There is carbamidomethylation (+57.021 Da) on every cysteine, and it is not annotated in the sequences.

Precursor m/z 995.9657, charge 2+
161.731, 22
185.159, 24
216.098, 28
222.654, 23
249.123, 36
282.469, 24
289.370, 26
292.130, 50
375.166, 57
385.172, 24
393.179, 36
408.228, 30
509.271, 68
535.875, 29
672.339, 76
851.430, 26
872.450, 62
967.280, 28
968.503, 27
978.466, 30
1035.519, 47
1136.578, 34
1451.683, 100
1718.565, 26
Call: SGFTFSNNTYSIYTNFK, probability 99%
PTMs: none
Formula: C92H127N21O29
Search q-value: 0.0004
Precursor neutral mass: 1989.917 Da
Explained peaks: 1451.68 y12, 672.34 y5, 509.27 y4, 872.45 y7, 375.17 b4-H2O, 292.13 b3, 1035.52 y8, 393.18 b4, 249.12 int(FT), 1136.58 y9, 408.23 y3, 216.10 int(NT)

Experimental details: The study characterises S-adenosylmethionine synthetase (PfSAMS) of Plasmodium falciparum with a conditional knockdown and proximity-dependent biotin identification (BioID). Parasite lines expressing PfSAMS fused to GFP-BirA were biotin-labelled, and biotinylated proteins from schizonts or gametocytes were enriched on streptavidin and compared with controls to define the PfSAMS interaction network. The sample: organism: Plasmodium falciparum; strain: NF54; extract: streptavidin pull-down of biotinylated proteins; method: nanoLC-MS/MS Orbitrap Exploris 480 DDA positive mode. Peptides were generated by digestion with trypsin. Fragmentation by HCD.